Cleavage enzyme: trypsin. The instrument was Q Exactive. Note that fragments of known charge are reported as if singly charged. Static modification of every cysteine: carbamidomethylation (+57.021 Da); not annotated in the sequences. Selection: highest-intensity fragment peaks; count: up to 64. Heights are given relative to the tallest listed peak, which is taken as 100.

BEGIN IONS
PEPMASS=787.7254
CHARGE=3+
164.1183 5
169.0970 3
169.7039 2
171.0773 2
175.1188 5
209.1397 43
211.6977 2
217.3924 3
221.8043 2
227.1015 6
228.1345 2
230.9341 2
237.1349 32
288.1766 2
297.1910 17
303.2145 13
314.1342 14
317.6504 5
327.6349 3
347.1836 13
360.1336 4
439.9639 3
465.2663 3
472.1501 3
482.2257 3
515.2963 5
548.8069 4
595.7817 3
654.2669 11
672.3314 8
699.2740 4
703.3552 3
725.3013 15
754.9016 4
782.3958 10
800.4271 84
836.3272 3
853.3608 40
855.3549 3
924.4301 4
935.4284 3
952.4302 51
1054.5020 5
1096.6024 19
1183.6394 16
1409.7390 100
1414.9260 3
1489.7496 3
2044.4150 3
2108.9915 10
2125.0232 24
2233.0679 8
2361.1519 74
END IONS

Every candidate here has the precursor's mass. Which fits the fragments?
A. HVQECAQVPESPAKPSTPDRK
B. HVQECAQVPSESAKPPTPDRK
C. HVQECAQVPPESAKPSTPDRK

A, i.e. HVQECAQVPESPAKPSTPDRK.

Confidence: very high
Peak annotations: y13+ at 1409.7390; y7+ at 800.4271; precursor+ at 2361.1519; b8+ at 952.4302; a2+ at 209.1397; b7+ at 853.3608; b2+ at 237.1349; y19+ at 2125.0232; y10+ at 1096.6024; int. PAK at 297.1910; y11+ at 1183.6394; b6+ at 725.3013; int. PES at 314.1342; b3-H2O+ at 347.1836; y2+ at 303.2145; b5+ at 654.2669; int. PE at 227.1015; y19-NH3++ at 1054.5020; y4+ at 515.2963; a8+ at 924.4301; y10++ at 548.8069; int. CAQ at 360.1336; y14++ at 754.9016; int. PESPA at 482.2257; b5++ at 327.6349; b7-NH3+ at 836.3272; int. PA at 169.0970; int. VQ at 228.1345